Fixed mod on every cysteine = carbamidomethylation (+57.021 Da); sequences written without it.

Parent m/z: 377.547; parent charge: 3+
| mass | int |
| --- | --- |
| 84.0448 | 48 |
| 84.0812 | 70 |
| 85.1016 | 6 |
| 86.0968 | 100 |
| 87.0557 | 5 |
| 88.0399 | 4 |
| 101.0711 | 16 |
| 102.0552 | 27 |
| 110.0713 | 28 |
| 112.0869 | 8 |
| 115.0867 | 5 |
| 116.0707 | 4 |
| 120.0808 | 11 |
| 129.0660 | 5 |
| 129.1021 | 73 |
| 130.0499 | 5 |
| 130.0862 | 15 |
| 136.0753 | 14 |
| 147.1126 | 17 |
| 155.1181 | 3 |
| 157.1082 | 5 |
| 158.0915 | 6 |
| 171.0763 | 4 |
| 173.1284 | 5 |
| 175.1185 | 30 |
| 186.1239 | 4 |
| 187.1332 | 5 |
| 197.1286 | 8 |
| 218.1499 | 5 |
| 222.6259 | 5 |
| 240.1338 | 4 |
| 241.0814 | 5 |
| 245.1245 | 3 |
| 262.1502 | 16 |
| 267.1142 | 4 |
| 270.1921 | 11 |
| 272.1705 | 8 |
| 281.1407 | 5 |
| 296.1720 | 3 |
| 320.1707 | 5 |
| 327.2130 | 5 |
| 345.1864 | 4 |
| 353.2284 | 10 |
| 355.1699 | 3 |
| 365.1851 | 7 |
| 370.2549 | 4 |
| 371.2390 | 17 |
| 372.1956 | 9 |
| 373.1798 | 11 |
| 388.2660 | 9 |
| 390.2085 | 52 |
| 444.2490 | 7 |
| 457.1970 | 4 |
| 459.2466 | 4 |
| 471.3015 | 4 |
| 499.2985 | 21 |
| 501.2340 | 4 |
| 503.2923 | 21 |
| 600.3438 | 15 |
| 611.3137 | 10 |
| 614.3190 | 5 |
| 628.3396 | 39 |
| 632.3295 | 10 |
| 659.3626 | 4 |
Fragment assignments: 84.04: E-H2O immonium, 86.10: L/I immonium, 101.07: Q immonium, 102.06: E immonium, 112.09: R-NH3 immonium, 157.11: y1-H2O, 158.09: y1-NH3, 175.12: y1, 186.12: b3²⁺, 245.12: y2-NH3, 262.15: y2, 270.19: b2, 353.23: b3-H2O, 371.24: b3, 372.20: y3-H2O, 373.18: y3-NH3, 390.21: y3, 471.30: a4, 499.30: b4, 503.29: y4, 600.34: a5, 611.31: b5-NH3, 614.32: y5-H2O, 628.34: b5, 632.33: y5
Suggested sequence: RLTQEIQSR
Estimated probability: 99%
Other contenders: none
PTMs: none; Matched intensity: 56%; Cleavages seen: 7 of 8; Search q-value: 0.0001; Protein match: Envoplakin (EVPL, Q92817); Position in protein: 792-800; Protein's organism: Homo sapiens

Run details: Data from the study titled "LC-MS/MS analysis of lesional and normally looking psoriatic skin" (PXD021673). Sample from Homo sapiens. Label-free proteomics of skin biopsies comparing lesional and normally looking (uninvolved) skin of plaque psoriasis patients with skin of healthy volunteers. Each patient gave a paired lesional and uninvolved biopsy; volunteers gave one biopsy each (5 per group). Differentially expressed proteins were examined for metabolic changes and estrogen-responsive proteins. Conditions of this sample: material: healthy skin; clinical group: healthy volunteer. Proteins were subjected to digestion with trypsin. The measurements used Q Exactive as the mass spectrometer and HCD for fragmentation.